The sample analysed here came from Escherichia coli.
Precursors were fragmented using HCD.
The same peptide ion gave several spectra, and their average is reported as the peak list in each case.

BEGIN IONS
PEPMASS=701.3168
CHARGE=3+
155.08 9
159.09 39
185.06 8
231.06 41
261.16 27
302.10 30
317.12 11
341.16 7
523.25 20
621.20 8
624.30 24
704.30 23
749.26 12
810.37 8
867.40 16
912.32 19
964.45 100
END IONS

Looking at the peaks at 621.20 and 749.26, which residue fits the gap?
The difference is 128.06, which corresponds to glutamine (Q), residue mass 128.06.

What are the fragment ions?
m/z 261.16: y2 +NK
m/z 523.25: y4 +FD
m/z 624.30: y5 +T
m/z 810.37: y6 +W
m/z 867.40: y7 +G
m/z 964.45: y8 +P
m/z 231.06: b2 +DD
m/z 302.10: b3 +A
m/z 621.20: b6 +MGM
m/z 749.26: b7 +Q
m/z 912.32: b8 +Y
m/z 155.08: internal-PG
m/z 317.12: internal-GMQ
m/z 341.16: internal-PGW
m/z 704.30: internal-PGWTFD
m/z 159.09: imm. W

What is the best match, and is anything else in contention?
DDAMGMQYLIPGWTFDNK
Posterior probability: 0.99

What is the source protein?
Glucarate dehydratase (gudD, P0AES2), residues 423 to 440.

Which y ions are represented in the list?
y2, y4, y5, y6, y7 and y8.

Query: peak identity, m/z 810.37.
The ion y6 gives the peak at m/z 810.37; it corresponds to the last 6 residues (WTFDNK), charge 1+.